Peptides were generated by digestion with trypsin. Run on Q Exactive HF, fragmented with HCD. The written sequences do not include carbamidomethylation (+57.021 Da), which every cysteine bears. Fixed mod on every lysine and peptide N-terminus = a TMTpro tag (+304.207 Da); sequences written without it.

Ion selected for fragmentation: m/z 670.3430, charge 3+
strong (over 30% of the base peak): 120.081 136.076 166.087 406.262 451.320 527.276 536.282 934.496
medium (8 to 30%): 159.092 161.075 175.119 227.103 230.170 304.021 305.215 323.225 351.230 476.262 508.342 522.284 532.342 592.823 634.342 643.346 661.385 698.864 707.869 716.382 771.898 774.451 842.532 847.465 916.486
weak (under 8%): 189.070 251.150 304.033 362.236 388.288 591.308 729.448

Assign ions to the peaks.
- y1, 166.087
- b1, 406.262
- b4, 661.385
- b5, 847.465
- b6, 934.496
- b7^2, 536.282
- b8^2, 592.823
- b9^2, 643.346
- b10^2, 707.869
- b11^2, 771.898
- b6-H2O, 916.486
- b7-H2O^2, 527.276
- b9-H2O^2, 634.342
- b10-H2O^2, 698.864
- a3, 532.342
- internal-GM-CO, 161.075
- internal-GM, 189.070
- internal-HI, 251.150
- F immonium, 120.081
- W immonium, 159.092
- intact tag, 305.215

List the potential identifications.
TPGTWSHITEQIGMF
Chance of being right: 99%

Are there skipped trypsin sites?
Count: 0.

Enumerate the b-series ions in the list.
b1, b4, b5, b6, b7, b8, b9, b10 and b11.

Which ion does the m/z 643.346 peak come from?
m/z 643.346, ion b9^2, the first 9 residues (TPGTWSHIT), charge 2+.